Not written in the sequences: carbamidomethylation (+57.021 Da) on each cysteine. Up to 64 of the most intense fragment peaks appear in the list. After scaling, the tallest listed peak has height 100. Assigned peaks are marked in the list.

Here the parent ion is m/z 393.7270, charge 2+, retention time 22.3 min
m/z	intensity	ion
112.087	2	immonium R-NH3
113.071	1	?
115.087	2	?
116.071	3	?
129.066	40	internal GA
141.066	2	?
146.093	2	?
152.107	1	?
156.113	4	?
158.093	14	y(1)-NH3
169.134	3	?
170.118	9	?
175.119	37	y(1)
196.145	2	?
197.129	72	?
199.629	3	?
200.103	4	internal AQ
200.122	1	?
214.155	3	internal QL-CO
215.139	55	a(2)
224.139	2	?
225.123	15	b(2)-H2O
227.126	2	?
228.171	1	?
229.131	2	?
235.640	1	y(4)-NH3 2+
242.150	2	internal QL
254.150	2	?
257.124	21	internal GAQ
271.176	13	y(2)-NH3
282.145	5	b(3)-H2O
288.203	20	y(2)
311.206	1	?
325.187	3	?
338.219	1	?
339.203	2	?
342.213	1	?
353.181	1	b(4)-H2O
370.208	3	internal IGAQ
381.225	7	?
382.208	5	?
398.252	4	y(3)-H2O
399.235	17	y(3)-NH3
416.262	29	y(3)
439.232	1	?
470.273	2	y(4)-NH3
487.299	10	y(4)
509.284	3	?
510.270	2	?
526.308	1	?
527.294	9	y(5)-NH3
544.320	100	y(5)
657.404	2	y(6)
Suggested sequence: EIGAQLR (99%)
Modified residues: none; Mass error: -0.1 ppm; Share of listed intensity explained: 74%; Bonds covered: 6 of 6; Stretches of unproven order: none

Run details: Sample details: run type: standard. The experiment used HCD for fragmentation. Source: synthetic peptides.